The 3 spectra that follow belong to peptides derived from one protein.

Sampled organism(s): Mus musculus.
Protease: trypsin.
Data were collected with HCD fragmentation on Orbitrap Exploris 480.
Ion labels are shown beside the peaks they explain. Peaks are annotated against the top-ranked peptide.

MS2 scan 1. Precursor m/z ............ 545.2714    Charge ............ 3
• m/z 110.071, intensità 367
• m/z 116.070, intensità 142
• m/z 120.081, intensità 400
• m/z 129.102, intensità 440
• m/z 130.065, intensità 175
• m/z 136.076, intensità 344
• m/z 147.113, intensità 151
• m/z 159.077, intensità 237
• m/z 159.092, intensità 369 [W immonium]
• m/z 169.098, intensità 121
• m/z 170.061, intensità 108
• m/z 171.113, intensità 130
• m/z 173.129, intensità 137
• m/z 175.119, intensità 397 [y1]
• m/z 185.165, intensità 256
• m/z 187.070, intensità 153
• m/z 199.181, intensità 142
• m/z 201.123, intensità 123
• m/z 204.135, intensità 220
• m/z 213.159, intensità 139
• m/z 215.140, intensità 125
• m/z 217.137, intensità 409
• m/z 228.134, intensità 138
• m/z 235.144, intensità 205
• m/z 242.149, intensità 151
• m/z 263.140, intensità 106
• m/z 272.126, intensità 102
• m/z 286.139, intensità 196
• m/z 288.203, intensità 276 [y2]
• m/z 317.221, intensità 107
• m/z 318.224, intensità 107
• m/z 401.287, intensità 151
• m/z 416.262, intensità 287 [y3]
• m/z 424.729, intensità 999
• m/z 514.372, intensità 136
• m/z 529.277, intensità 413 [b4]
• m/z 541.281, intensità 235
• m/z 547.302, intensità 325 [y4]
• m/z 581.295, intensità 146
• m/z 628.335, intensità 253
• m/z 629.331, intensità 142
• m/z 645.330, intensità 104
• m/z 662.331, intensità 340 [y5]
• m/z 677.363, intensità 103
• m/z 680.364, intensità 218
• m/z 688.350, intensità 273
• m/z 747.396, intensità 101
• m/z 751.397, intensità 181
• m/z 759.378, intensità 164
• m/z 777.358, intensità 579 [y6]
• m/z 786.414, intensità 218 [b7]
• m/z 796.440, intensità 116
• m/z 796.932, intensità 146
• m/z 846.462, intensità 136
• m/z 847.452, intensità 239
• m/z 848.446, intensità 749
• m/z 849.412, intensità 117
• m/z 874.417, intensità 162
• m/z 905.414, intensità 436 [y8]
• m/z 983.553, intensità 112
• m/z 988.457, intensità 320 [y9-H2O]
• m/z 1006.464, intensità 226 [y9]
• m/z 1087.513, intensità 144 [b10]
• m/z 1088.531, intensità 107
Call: KN(+0.98)WVVTGADDMQIR
Estimated probability: 95%

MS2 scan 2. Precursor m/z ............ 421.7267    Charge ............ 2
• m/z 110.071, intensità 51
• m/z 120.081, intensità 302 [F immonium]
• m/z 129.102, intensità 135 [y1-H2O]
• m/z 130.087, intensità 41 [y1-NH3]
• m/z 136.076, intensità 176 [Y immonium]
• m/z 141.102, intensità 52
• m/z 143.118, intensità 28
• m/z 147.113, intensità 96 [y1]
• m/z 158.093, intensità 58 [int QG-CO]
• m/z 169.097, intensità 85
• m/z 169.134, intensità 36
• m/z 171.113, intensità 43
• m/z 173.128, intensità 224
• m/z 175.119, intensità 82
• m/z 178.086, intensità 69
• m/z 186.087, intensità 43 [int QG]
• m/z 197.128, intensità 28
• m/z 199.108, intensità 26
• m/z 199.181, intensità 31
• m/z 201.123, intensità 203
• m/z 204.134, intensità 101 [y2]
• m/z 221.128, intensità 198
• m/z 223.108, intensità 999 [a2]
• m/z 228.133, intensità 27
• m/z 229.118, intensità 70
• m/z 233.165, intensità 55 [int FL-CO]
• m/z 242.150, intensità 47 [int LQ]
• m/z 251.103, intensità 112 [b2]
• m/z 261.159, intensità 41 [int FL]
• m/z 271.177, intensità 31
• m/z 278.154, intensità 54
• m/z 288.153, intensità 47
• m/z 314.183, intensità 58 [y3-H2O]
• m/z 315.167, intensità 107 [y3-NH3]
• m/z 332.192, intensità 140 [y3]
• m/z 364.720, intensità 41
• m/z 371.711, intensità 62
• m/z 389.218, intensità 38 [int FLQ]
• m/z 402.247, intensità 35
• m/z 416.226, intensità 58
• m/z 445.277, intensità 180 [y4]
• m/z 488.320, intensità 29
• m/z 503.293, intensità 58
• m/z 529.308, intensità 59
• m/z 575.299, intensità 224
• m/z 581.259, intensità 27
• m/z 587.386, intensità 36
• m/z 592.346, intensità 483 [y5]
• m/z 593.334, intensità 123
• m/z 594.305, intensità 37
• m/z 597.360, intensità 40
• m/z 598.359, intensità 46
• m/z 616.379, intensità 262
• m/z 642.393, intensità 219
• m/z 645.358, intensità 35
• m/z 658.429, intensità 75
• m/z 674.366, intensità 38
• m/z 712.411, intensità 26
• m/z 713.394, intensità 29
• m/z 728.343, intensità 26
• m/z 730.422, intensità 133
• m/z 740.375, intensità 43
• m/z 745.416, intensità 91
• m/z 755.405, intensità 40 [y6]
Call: SYFLQGK
Estimated probability: 99%

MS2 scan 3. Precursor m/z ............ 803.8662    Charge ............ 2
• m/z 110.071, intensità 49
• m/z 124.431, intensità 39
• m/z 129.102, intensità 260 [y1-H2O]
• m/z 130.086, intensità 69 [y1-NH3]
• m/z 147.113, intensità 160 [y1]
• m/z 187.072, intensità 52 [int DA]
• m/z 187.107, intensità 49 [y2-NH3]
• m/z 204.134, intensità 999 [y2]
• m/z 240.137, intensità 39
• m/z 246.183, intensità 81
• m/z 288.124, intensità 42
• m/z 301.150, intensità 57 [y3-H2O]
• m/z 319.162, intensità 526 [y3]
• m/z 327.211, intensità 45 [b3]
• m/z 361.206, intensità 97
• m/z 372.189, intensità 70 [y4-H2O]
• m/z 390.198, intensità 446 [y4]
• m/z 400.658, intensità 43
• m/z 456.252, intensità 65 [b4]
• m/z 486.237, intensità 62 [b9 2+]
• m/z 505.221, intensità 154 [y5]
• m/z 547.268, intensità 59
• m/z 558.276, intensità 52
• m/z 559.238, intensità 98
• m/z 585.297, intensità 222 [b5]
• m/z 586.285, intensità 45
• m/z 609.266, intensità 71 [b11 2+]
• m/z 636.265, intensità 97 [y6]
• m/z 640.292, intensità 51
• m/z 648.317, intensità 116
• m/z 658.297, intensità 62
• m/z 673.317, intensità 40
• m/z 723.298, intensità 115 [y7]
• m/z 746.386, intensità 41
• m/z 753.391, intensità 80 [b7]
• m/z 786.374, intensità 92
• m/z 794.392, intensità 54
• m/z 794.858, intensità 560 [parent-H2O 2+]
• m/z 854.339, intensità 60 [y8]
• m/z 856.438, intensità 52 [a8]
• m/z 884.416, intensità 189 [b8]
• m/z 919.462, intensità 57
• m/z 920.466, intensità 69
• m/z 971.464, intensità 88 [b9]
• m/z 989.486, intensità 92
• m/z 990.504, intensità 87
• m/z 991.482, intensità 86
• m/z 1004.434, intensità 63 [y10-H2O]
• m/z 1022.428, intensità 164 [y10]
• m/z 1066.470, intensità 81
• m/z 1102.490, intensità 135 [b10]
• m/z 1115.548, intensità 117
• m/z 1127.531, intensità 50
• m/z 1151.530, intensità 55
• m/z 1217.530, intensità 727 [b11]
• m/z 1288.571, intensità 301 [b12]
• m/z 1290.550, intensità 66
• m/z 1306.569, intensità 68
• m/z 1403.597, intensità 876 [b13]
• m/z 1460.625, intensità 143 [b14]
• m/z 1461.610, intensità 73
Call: LGREEPAMSMDAN(+0.98)GK
Estimated probability: 99%

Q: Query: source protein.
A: Coatomer subunit beta' (Copb2, O55029).

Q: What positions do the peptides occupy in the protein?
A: KNWVVTGADDMQIR (69-82), LGREEPAMSMDANGK (299-313), SYFLQGK (731-737).

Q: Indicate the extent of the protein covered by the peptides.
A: 36 of the 905 residues, or 4%.